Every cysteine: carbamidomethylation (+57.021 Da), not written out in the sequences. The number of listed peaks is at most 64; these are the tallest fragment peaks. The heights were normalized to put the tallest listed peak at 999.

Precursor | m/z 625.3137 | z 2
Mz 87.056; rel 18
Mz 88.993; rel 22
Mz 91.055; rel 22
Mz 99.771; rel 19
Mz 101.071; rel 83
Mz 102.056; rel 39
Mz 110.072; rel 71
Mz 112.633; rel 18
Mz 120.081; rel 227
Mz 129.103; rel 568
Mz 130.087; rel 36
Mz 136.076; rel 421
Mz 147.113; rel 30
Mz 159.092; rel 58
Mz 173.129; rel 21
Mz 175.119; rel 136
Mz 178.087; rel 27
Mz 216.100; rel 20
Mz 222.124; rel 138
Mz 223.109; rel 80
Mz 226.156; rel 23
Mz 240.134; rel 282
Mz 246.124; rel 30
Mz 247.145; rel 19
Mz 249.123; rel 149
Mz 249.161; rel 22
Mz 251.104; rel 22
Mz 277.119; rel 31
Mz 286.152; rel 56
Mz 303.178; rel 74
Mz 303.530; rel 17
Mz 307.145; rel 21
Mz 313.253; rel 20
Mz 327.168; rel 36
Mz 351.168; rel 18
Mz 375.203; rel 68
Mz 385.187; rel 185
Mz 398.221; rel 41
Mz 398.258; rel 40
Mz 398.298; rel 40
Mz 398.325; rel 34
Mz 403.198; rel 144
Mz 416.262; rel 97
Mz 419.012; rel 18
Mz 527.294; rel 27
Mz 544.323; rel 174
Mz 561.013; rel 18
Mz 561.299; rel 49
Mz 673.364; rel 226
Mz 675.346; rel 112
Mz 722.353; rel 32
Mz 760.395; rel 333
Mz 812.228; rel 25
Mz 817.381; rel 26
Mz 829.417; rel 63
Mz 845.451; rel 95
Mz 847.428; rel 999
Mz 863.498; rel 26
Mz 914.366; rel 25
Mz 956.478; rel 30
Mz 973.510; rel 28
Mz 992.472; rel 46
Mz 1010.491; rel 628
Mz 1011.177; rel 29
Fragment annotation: imm(Q) (101.071) | imm(E) (102.056) | imm(Y) (136.076) | y1 (175.119) | b2-H2O (222.124) | b2-NH3 (223.109) | b2 (240.134) | int. YS (251.104) | y2-NH3 (286.152) | y2 (303.178) | a3 (375.203) | b3-H2O (385.187) | b3 (403.198) | y3 (416.262) | y4-NH3 (527.294) | y4 (544.323) | y5 (673.364) | y6 (760.395) | y7-H2O (829.417) | y7 (847.428) | y8-H2O (992.472) | y8 (1010.491)
First choice: (pyro)-QKYSSEQLQR
Estimated confidence: very strong
Also possible: none
Elemental formula: C53H84N16O19; Calculated monoisotopic mass: 1248.6099 Da; Error: +2.4 ppm; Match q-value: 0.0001; Residues the ladder does not order: Q1-K2

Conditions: The biological source of the sample is Schistosoma mansoni. Adult worms perfused from mice at 45 days, fixed in RNAlater, microdissected; sonicated, RapiGest denaturation, reduction/alkylation, trypsin digestion; nano-LC-MS/MS DDA on Q Exactive HF, Orbitrap Fusion (CID/HCD) or Q Exactive (geLC). The digest was prepared with trypsin.